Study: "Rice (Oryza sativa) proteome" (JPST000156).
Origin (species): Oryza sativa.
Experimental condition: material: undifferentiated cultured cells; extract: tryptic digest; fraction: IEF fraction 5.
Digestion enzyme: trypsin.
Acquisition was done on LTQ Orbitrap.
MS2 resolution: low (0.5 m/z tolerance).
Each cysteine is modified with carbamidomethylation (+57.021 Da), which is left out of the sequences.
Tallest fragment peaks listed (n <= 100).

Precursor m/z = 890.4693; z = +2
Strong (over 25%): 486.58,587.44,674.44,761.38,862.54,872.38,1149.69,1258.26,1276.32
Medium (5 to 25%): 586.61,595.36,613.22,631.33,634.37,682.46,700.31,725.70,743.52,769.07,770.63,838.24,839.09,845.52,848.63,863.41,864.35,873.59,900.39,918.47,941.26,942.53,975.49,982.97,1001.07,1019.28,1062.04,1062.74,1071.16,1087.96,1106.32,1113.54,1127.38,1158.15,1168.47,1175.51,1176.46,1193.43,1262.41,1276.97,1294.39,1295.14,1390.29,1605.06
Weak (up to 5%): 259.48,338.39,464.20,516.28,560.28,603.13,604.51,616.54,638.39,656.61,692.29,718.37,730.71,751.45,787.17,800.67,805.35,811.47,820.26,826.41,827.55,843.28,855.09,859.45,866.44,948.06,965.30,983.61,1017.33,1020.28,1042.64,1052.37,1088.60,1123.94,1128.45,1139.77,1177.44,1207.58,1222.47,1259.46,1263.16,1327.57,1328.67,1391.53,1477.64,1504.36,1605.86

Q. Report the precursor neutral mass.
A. 1778.924 Da, found by subtracting 1.00728 from the m/z and multiplying the difference by 2.

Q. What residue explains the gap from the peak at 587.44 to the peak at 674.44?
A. The peaks are 87.00 apart, matching serine (S) with residue mass 87.03.

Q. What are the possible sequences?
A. ASGSSGALSSLTSSTPLTR [very high]

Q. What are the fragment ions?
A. y4 (486.58), y5 +T (587.44), y6 +S (674.44), y7 +S (761.38), y8 +T (862.54), y9 +L (975.49), y10 +S (1062.74), y11 +S (1149.69), y12 +L (1262.41), b8 (631.33), b9 +S (718.37), b10 +S (805.35), b11 +L (918.47), b12 +T (1019.28), b13 +S (1106.32), b14 +S (1193.43), b15 +T (1294.39), y8-NH3 (845.52), b8-H2O (613.22), b9-H2O (700.31), b11-H2O (900.39), b13-H2O (1088.60), b14-H2O (1175.51), y8 13C (863.41), b12 13C (1020.28), b14-H2O 13C (1176.46)

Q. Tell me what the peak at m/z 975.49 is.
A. m/z 975.49 is labelled y9, which refers to the last 9 residues (LTSSTPLTR), charge 1+.

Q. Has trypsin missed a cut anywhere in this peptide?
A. Count: 0.

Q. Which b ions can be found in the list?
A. b8, b9, b10, b11, b12, b13, b14 and b15.

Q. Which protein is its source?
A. Ubiquitin receptor RAD23 (Os02g0179300, Q0E3E1), residues 79 to 97.